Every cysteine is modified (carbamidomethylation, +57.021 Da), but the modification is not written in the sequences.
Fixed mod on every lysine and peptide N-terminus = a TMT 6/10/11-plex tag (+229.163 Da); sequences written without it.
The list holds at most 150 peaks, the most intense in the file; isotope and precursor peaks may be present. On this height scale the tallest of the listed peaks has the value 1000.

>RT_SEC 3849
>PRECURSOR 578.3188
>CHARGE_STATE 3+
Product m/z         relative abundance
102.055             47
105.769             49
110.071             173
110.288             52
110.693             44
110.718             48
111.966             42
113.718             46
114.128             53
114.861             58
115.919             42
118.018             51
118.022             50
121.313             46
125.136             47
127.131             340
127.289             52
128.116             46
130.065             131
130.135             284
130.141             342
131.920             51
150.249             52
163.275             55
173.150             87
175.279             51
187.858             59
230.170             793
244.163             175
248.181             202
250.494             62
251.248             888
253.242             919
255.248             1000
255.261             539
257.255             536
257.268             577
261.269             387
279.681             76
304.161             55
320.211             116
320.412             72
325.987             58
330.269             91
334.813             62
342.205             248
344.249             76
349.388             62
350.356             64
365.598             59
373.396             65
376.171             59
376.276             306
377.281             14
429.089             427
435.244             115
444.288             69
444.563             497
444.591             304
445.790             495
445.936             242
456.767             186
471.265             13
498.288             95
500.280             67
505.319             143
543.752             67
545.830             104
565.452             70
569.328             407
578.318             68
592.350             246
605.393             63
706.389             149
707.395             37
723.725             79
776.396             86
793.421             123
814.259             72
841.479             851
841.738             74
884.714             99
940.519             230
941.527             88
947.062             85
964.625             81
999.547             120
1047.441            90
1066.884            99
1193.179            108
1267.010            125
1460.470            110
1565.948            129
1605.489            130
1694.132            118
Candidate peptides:
  REAPWASNSEK: 90%
Mods: only the fixed ones; Monoisotopic mass: 1731.9310 Da; Mass error: +2.1 ppm; Intensity explained: 25%; Bond coverage: 7 of 10; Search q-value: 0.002; Neutral mass: 1731.935 Da; Cleavage: one end was not made by the enzyme; Residues the ladder does not order: R1-P4
Identified fragments: 102.055 -> imm(E), 127.131 -> tag reporter, 130.135 -> tag reporter, 130.141 -> tag reporter, 230.170 -> cleaved tag, 342.205 -> b4++, 376.276 -> y1, 377.281 -> y1 iso1, 435.244 -> b5++, 498.288 -> b2-NH3, 505.319 -> y2, 569.328 -> b3-NH3, 578.318 -> prec+++, 592.350 -> y3, 706.389 -> y4, 707.395 -> y4 iso1, 776.396 -> y5-NH3, 793.421 -> y5, 940.519 -> b6, 941.527 -> b6 iso1

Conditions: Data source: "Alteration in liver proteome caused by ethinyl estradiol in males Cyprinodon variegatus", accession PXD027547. The sample was obtained from Cyprinodon variegatus. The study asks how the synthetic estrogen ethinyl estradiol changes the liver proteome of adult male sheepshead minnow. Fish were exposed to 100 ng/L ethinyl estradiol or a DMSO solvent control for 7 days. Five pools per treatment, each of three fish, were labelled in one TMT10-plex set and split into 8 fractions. Digestion protease: trypsin. Mass spectrometer: LTQ Orbitrap Elite.